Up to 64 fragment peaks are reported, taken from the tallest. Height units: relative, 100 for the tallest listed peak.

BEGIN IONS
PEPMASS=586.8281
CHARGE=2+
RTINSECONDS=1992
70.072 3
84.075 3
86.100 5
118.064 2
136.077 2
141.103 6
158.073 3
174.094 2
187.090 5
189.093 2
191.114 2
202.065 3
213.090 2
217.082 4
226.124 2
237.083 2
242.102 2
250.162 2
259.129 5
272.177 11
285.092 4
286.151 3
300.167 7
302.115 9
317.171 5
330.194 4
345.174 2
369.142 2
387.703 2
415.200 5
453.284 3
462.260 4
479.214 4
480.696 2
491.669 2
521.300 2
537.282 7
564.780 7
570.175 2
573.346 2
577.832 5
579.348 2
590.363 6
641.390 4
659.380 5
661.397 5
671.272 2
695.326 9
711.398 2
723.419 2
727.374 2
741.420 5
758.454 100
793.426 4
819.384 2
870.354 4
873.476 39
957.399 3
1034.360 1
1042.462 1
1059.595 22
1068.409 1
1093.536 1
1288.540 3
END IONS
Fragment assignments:
462.260,y4
590.363,y5
661.397,y6
758.454,y7
873.476,y8
300.167,b2
415.200,b3
573.346,y5-NH3
741.420,y7-NH3
272.177,a2
302.115,int. WD
Potential peptides:
1. LWDPAKRTSV | 99%
Mods: none
Error: +5.7 ppm
Cleavages seen: 5 of 9
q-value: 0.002
Source protein: Alpha-globin transcription factor CP2 (TFCP2, Q12800)
Species: Homo sapiens
Precursor neutral mass: 1171.642 Da

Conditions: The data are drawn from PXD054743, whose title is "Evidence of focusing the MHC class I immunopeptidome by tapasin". Organism(s): Homo sapiens. Recorded for this sample: strain: LCL 721.220; material: B-lymphoblast cell line; genotype: HLA-B*44:05 with tapasin; extract: MHC class I immunoaffinity purified peptides, acid eluted; fraction: 4. Peptides analyzed as is, no protease digest. Acquisition was done on TripleTOF 5600.